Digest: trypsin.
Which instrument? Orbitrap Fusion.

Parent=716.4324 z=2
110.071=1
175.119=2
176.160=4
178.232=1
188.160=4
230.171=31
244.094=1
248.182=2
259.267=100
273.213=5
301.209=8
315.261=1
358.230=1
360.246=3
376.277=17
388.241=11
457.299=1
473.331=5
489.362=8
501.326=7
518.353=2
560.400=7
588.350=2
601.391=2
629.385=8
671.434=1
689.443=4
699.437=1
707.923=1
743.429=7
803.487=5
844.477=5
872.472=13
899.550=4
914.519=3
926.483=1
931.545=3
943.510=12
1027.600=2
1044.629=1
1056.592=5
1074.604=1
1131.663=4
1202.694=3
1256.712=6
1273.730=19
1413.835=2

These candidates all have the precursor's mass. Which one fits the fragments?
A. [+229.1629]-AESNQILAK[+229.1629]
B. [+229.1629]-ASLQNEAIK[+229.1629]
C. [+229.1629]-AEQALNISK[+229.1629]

Selected: B, [+229.1629]-ASLQNEAIK[+229.1629]. Ion matches (b and y): 6 for A, 16 for B and 4 for C.

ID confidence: 99%
What each peak is: 230.171 [cleaved tag] | 244.094 [internal-NE] | 273.213 [a1] | 301.209 [b1] | 360.246 [a2] | 376.277 [y1] | 388.241 [b2] | 473.331 [a3] | 489.362 [y2] | 501.326 [b3] | 560.400 [y3] | 601.391 [a4] | 629.385 [b4] | 671.434 [y4-18] | 689.443 [y4] | 707.923 [precursor-17^2] | 743.429 [b5] | 803.487 [y5] | 844.477 [a6] | 872.472 [b6] | 914.519 [y6-17] | 926.483 [b7-17] | 931.545 [y6] | 943.510 [b7] | 1027.600 [y7-17] | 1044.629 [y7] | 1056.592 [b8] | 1131.663 [y8]